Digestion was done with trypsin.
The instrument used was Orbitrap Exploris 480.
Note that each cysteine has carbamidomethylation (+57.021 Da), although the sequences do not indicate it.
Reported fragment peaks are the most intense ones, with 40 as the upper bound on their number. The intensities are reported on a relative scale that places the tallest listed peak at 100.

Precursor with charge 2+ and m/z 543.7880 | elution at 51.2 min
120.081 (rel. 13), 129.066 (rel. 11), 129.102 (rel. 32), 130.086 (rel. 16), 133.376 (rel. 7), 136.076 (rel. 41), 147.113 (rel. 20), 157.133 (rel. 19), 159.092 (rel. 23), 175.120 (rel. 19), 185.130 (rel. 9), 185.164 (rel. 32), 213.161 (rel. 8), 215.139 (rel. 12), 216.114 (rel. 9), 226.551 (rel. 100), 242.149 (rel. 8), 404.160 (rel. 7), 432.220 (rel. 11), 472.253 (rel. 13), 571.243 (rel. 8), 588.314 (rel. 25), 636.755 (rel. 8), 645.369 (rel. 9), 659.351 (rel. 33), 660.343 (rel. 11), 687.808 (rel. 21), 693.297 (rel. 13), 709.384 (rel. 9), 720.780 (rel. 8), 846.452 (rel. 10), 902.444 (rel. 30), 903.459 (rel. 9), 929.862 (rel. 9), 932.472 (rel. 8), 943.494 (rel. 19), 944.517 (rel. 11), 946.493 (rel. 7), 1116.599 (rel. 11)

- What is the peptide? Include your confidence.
  ALGWAGVAADR
Chance of being right: 99%

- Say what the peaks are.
  * 157.133 = a2
* 159.092 = immonium W
* 175.120 = y1
* 185.130 = b2
* 242.149 = b3
* 432.220 = y4
* 588.314 = y6
* 659.351 = y7
* 902.444 = y9

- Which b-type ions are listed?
  b2 and b3.

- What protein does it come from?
  TPR-like protein (DAEQUDRAFT_751381, A0A165PES9, Daedalea quercina), residues 484 to 494 (shared; other genes: 1).

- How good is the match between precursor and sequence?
  Theory gives m/z 543.7882; the error is then -0.3 ppm.